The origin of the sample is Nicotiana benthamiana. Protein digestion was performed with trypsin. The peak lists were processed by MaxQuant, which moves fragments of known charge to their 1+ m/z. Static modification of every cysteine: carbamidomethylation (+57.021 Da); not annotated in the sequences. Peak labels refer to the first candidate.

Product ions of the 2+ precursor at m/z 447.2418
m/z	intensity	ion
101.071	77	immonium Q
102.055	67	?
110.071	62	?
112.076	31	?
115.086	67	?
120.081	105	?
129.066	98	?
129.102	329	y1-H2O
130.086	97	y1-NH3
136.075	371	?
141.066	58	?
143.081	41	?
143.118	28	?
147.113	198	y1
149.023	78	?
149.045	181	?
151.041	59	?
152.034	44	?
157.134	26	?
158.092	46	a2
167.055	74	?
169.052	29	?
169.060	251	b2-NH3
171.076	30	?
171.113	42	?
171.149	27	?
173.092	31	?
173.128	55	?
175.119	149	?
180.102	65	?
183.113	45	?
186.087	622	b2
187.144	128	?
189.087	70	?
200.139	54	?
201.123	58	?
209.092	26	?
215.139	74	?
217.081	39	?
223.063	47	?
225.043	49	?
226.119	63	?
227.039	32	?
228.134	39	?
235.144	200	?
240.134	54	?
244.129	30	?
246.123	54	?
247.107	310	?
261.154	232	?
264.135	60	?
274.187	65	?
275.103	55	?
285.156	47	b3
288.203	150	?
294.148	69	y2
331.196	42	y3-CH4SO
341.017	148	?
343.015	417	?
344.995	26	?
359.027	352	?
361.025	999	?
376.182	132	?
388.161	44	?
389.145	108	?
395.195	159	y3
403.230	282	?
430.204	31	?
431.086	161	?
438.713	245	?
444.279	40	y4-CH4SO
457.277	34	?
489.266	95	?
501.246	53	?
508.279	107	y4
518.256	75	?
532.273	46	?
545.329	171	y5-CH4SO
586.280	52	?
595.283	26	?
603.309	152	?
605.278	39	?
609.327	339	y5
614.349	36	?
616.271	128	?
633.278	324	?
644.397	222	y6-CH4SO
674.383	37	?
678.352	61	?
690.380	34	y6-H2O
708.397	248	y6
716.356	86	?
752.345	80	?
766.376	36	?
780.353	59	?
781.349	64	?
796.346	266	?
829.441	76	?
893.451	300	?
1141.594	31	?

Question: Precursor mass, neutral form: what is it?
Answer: 892.469 Da, from (m/z − 1.00728) × 2.

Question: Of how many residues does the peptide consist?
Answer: Its length is 8 residues.

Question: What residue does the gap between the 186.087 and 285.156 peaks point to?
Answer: The interval measures 99.069 and matches valine (V), residue mass 99.068.

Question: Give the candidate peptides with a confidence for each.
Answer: GQVTLTM(ox)K
Posterior probability: 99%

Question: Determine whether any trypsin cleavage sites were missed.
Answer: Missed cleavages: none.

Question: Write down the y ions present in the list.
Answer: y1, y2, y3, y4, y5 and y6.

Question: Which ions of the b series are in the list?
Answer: b2 and b3.